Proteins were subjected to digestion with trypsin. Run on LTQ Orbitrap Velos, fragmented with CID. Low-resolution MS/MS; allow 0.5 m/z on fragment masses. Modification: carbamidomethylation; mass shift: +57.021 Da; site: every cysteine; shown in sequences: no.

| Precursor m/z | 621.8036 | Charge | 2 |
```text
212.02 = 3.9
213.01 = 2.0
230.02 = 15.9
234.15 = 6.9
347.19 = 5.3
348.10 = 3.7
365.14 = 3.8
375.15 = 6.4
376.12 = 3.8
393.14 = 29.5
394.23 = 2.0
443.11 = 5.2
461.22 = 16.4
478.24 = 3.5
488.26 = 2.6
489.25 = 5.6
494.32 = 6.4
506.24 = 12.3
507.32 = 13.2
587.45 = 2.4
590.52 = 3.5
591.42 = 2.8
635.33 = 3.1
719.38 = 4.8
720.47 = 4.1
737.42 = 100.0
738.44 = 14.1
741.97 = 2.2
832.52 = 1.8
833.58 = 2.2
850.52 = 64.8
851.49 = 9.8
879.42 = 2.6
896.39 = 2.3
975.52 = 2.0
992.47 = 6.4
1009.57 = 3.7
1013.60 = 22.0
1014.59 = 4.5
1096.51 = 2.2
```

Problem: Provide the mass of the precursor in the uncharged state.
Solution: 1241.593 Da = 2 × (m/z − 1.00728).

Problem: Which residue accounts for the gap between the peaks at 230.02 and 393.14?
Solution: The gap comes to 163.12. The residue that fits is tyrosine (Y), residue mass 163.06.

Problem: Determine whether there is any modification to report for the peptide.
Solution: No, none to report.

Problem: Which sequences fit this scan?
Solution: DNYIENFLSK
Estimated confidence: firm, 99%
Close rivals: -

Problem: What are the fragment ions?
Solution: 212.02 is b2-18; 230.02 is b2; 234.15 is y2; 347.19 is y3; 365.14 is a3; 375.15 is b3-18; 393.14 is b3; 394.23 is b3 isotope; 478.24 is a4; 488.26 is b4-18; 489.25 is b4-17; 494.32 is y4; 506.24 is b4; 507.32 is y8^2+; 635.33 is b5; 719.38 is y6-18; 737.42 is y6; 738.44 is y6 isotope; 832.52 is y7-18; 850.52 is y7; 851.49 is y7 isotope; 879.42 is b7-17; 896.39 is b7; 992.47 is b8-17; 1009.57 is b8; 1013.60 is y8; 1014.59 is y8 isotope; 1096.51 is b9

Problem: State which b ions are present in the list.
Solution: b2, b3, b4, b5, b7, b8 and b9.

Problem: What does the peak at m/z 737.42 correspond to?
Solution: m/z 737.42 = y6; the last 6 residues (ENFLSK), charge 1+.

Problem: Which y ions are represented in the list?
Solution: y2, y3, y4, y6, y7 and y8.